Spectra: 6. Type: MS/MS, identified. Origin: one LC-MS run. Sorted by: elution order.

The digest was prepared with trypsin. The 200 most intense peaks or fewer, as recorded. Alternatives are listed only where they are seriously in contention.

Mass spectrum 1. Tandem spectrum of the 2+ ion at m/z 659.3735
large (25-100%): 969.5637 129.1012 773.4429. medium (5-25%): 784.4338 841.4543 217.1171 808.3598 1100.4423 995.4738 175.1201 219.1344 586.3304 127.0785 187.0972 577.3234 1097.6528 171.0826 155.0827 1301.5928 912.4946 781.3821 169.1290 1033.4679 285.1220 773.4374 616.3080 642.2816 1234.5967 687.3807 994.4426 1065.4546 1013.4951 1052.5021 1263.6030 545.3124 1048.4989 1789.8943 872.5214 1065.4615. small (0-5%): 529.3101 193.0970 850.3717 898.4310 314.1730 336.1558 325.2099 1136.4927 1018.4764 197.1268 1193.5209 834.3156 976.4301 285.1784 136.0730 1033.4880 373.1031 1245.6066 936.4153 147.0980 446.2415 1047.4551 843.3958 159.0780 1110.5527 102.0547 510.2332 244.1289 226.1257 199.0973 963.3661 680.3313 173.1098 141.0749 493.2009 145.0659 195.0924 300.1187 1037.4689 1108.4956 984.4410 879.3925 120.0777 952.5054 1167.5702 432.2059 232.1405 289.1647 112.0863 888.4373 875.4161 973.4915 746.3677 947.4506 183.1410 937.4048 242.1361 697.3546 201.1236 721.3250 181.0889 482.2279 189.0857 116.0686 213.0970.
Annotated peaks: 112.0863 -> Imm-R-NH3, 136.0730 -> Imm-Y, 175.1201 -> y1, 193.0970 -> a2, 446.2415 -> b4, 545.3124 -> b5, 577.3234 -> y5, 773.4429 -> y7, 872.5214 -> y8, 969.5637 -> y9, 1097.6528 -> y10
Peptide candidates:
#1 GYKPVPVPHAPR: secure, 98%
Theoretical neutral mass: 1316.7353 Da | Precursor error: -2.2 ppm | Matched intensity: 28% | Cleavages seen: 6 of 11 | Measured neutral mass: 1316.732 Da

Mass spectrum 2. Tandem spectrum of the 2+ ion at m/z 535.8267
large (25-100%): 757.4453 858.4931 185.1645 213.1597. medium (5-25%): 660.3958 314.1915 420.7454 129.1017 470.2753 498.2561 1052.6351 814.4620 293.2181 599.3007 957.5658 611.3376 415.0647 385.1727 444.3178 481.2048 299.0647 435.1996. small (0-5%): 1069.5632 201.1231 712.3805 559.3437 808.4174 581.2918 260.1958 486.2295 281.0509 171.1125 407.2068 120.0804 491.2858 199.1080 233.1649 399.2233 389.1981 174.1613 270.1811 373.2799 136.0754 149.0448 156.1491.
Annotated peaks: 129.1017 -> y1-H2O, 171.1125 -> int. TP-CO, 185.1645 -> a2, 199.1080 -> int. TP, 201.1231 -> int. VT, 213.1597 -> b2, 260.1958 -> y2, 373.2799 -> y3, 385.1727 -> int. PTDA, 399.2233 -> int. VTPT, 420.7454 -> y8-H2O++, 444.3178 -> y4, 470.2753 -> y9-H2O++, 498.2561 -> int. PTDAL, 559.3437 -> y5, 611.3376 -> int. PTDALL, 660.3958 -> y6, 757.4453 -> y7, 858.4931 -> y8, 957.5658 -> y9
Peptide candidates:
#1 LVTPTDALLK: secure, 99%
Theoretical neutral mass: 1069.6383 Da | Precursor error: +0.5 ppm | Matched intensity: 78% | Cleavages seen: 8 of 9 | Measured neutral mass: 1069.639 Da

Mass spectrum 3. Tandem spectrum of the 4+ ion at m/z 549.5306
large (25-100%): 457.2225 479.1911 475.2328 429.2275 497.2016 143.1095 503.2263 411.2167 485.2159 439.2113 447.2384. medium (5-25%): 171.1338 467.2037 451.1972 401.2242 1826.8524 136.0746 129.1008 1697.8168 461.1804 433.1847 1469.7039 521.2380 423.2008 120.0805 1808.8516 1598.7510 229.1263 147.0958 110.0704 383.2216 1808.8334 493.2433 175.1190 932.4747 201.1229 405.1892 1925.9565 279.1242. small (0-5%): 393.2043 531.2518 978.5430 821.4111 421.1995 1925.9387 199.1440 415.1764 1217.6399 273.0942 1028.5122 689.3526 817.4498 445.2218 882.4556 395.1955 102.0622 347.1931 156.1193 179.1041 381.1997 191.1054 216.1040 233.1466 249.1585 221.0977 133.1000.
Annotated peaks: 110.0704 -> Imm-H, 347.1931 -> y3, 689.3526 -> y6, 817.4498 -> y7, 932.4747 -> y8, 1217.6399 -> y10, 1469.7039 -> y12, 1598.7510 -> y13, 1697.8168 -> y14, 1808.8516 -> y15-H2O, 1826.8524 -> y15, 1925.9387 -> y16
Peptide candidates:
#1 GIVVEVEHDWVDKLNDAEK: probable, 90%
Theoretical neutral mass: 2194.0906 Da | Precursor error: +1.2 ppm | Matched intensity: 9% | Cleavages seen: 10 of 18 | Measured neutral mass: 2194.093 Da

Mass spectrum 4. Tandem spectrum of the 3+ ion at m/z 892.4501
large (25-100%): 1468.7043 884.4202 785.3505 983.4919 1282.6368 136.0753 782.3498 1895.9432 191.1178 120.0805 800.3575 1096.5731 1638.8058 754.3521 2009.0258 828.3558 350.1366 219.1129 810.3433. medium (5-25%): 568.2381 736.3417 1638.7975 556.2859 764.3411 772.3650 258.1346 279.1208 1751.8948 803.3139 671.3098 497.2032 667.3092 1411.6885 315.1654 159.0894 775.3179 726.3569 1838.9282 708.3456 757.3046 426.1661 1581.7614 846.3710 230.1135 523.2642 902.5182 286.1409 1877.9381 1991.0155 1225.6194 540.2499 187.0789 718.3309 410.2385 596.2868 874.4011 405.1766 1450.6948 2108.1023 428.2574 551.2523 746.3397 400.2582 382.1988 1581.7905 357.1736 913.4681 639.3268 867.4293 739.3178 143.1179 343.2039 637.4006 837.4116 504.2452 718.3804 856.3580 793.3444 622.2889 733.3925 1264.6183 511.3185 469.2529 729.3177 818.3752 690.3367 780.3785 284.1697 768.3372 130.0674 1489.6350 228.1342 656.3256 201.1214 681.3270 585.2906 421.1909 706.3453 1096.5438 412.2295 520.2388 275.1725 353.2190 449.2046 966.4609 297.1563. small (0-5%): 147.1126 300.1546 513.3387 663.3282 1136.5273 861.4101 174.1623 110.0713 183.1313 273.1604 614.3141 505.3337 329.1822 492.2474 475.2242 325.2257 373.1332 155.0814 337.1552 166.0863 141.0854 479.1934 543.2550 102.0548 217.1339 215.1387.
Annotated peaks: 102.0548 -> Imm-E, 110.0713 -> Imm-H, 120.0805 -> Imm-F, 136.0753 -> Imm-Y, 147.1126 -> y1, 191.1178 -> a2, 201.1214 -> int. SI, 219.1129 -> b2, 228.1342 -> int. GIG, 275.1725 -> y2, 286.1409 -> int. DAV, 300.1546 -> int. IGE, 315.1654 -> int. GSIG, 350.1366 -> int. YDA, 373.1332 -> int. GEGE, 412.2295 -> y3, 426.1661 -> int. FYD, 449.2046 -> int. YDAV, 469.2529 -> y4, 479.1934 -> b4-H2O, 492.2474 -> y9++, 497.2032 -> b4, 556.2859 -> y5, 568.2381 -> b5, 667.3092 -> b6, 671.3098 -> y6, 706.3453 -> y13++, 785.3505 -> y7, 837.4116 -> b8, 884.4202 -> y8, 966.4609 -> y9-NH3, 983.4919 -> y9, 1096.5731 -> y10, 1225.6194 -> y11, 1264.6183 -> y12-H2O, 1282.6368 -> y12, 1411.6885 -> y13, 1468.7043 -> y14, 1581.7905 -> y15, 1638.8058 -> y16, 1751.8948 -> y17, 1838.9282 -> y18, 1877.9381 -> y19-H2O, 1895.9432 -> y19, 1991.0155 -> y20-H2O, 2009.0258 -> y20, 2108.1023 -> y21
Peptide candidates:
#1 AFYDAVLGSIGIGEGELVVNDSGHQK: secure, 99%
Theoretical neutral mass: 2674.3239 Da | Precursor error: +1.7 ppm | Matched intensity: 54% | Cleavages seen: 23 of 25 | Measured neutral mass: 2674.328 Da

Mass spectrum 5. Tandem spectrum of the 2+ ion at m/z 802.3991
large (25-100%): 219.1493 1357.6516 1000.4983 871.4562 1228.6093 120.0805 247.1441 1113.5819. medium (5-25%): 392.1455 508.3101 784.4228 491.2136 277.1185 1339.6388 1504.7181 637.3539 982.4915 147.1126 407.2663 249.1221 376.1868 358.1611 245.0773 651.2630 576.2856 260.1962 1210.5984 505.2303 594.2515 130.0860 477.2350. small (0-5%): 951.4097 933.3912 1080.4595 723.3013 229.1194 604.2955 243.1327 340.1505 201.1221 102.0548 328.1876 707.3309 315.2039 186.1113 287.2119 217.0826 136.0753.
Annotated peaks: 102.0548 -> Imm-E, 120.0805 -> Imm-F, 130.0860 -> y1-NH3, 147.1126 -> y1, 201.1221 -> int. DL-CO, 217.0826 -> int. ES, 219.1493 -> a2, 229.1194 -> int. DL, 243.1327 -> int. LE, 245.0773 -> int. ED, 247.1441 -> b2, 249.1221 -> int. TF, 260.1962 -> y2, 277.1185 -> int. FE, 340.1505 -> int. EDL-H2O, 358.1611 -> int. EDL, 376.1868 -> b3, 392.1455 -> int. FED, 407.2663 -> y3, 477.2350 -> int. LESF, 491.2136 -> b4, 505.2303 -> int. FEDL, 508.3101 -> y4, 604.2955 -> b5, 637.3539 -> y5, 784.4228 -> y6, 871.4562 -> y7, 982.4915 -> y8-H2O, 1000.4983 -> y8, 1113.5819 -> y9, 1210.5984 -> y10-H2O, 1228.6093 -> y10, 1339.6388 -> y11-H2O, 1357.6516 -> y11, 1504.7181 -> y12
Peptide candidates:
#1 VFEDLESFETFIK: secure, 99%
Theoretical neutral mass: 1602.7817 Da | Precursor error: +1.2 ppm | Matched intensity: 94% | Cleavages seen: 12 of 12 | Measured neutral mass: 1602.784 Da

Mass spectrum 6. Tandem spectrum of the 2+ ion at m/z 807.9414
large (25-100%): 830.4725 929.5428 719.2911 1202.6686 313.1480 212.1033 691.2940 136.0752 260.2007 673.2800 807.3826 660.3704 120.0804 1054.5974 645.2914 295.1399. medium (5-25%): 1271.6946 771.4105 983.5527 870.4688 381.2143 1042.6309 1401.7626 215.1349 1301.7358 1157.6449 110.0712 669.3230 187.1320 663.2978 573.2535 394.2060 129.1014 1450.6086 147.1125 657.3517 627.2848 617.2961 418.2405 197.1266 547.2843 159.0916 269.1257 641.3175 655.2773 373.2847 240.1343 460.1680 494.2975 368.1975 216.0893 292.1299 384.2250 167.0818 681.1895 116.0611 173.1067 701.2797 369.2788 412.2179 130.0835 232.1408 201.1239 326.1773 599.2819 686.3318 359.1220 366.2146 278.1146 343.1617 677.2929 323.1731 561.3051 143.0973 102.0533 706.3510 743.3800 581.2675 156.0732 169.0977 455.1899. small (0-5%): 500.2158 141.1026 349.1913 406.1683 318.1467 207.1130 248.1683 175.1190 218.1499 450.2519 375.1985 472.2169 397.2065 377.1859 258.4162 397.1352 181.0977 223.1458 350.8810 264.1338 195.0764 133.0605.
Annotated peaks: 175.1190 -> y1, 197.1266 -> b2-H2O, 232.1408 -> y2, 343.1617 -> int. NDI, 359.1220 -> int. END, 418.2405 -> y4, 460.1680 -> int. TEND, 547.2843 -> y5, 573.2535 -> b5, 660.3704 -> y6, 686.3318 -> b6, 830.4725 -> y8, 929.5428 -> y9, 1042.6309 -> y10, 1157.6449 -> y11, 1271.6946 -> y12
Peptide candidates:
#1 LTENDIVGILESVGR: secure, 99%
Theoretical neutral mass: 1613.8625 Da | Precursor error: +3.6 ppm | Matched intensity: 24% | Cleavages seen: 10 of 14 | Measured neutral mass: 1613.868 Da